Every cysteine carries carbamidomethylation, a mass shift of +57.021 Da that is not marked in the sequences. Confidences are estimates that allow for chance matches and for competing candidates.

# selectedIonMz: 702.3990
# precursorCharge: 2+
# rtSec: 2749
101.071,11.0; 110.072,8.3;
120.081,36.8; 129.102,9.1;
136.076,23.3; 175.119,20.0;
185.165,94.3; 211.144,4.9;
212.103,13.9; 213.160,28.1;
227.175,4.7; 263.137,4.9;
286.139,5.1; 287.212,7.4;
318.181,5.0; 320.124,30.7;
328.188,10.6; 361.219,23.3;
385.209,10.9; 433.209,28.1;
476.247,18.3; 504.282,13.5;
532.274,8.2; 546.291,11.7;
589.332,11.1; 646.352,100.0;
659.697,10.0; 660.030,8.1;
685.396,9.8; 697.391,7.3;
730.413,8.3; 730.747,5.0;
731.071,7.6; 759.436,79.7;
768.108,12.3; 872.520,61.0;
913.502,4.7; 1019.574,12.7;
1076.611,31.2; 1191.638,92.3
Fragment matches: y1 175.119; y3 361.219; y4 476.247; y5 589.332; y6 646.352; y7 759.436; y8 872.520; y10 1076.611; y11 1191.638; b2 213.160; b3 328.188; b4 385.209; b5 532.274; a2 185.165; a5 504.282; LL internal 227.175; GID internal 286.139; GFL internal 318.181; DGF internal 320.124; DGFL internal 433.209; F immonium 120.081
Potential peptides:
* LVDGFLLGIDVSR - high, 99%
Formula: C64H106N16O19; Mass error: +1.0 ppm; Share of listed intensity explained: 80%; Backbone bonds with an ion: 10 of 12

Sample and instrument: The sample originates from Homo sapiens. Conditions of this sample: run type: fraction series; strain: MHCC97H; material: cells; health: hepatocellular carcinoma; method: Q Exactive, data-dependent LC-MS/MS; fraction: fraction 16. Precursor fragmentation: HCD.